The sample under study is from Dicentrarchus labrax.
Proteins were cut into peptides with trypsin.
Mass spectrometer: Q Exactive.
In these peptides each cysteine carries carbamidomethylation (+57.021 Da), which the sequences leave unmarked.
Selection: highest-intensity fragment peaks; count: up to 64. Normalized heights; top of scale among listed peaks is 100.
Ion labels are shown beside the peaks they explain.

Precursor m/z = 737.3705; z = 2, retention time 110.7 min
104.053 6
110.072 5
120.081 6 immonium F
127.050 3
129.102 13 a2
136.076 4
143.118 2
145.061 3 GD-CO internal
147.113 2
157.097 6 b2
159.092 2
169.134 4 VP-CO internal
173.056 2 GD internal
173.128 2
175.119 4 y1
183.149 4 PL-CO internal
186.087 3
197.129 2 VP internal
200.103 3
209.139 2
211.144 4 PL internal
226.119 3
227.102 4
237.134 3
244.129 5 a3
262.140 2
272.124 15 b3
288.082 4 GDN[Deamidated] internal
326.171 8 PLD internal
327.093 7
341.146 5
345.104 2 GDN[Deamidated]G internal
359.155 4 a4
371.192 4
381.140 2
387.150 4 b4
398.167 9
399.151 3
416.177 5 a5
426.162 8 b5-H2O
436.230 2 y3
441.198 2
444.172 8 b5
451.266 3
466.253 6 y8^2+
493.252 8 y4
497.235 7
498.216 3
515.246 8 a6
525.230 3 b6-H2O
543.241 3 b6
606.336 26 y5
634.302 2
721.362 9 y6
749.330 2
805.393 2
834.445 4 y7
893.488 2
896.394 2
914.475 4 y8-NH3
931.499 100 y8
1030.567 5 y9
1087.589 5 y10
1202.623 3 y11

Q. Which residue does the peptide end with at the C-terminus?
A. Arginine (R)

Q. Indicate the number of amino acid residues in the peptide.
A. Residue count: 14.

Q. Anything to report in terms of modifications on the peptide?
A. Yes: deamidation on N4.

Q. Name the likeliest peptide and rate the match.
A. VGDN[Deamidated]GVPLDLGFNR (99%)

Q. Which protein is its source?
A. Flavin-containing monooxygenase (A0A8C4GFU2), residues 233 to 246; number of other genes with the same peptide: 1.

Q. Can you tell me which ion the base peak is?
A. Identity of m/z 931.499: y8 - the last 8 residues (PLDLGFNR), charge 1+.

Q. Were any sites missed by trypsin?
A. Zero missed sites.

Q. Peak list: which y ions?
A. y1, y3, y4, y5, y6, y7, y8, y9, y10 and y11.